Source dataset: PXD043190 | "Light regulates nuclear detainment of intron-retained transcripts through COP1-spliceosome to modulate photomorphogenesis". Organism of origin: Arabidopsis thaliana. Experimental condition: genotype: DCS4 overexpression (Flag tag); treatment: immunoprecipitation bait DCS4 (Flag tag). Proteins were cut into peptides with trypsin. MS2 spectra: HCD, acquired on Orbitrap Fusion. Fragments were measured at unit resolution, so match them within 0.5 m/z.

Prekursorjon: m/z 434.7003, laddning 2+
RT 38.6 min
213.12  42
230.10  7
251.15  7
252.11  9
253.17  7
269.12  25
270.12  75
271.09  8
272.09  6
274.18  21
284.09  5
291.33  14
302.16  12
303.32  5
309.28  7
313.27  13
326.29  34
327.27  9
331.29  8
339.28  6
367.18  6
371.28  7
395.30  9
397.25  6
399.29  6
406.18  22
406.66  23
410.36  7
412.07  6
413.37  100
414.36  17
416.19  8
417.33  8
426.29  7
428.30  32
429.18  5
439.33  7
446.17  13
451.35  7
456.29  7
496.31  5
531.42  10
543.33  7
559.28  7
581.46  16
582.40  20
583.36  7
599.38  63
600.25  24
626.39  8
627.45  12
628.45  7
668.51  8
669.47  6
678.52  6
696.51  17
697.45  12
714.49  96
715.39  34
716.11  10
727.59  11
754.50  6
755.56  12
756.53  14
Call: GPDWSGLH [99%]
Mods: none
Elemental formula: C39H53N11O12
Cleavage: one end was not made by the enzyme
Order not shown by the fragments: L7-H8
Peak assignments: 251.15 = y2-H2O, 252.11 = b3-H2O, 269.12 = y2, 270.12 = b3, 326.29 = y3, 395.30 = y4-H2O, 406.18 = y7++, 413.37 = y4, 414.36 = y4 isotope, 456.29 = b4, 543.33 = b5, 581.46 = y5-H2O, 582.40 = b6-H2O, 583.36 = b6-H2O isotope, 599.38 = y5, 714.49 = y6, 715.39 = y6 isotope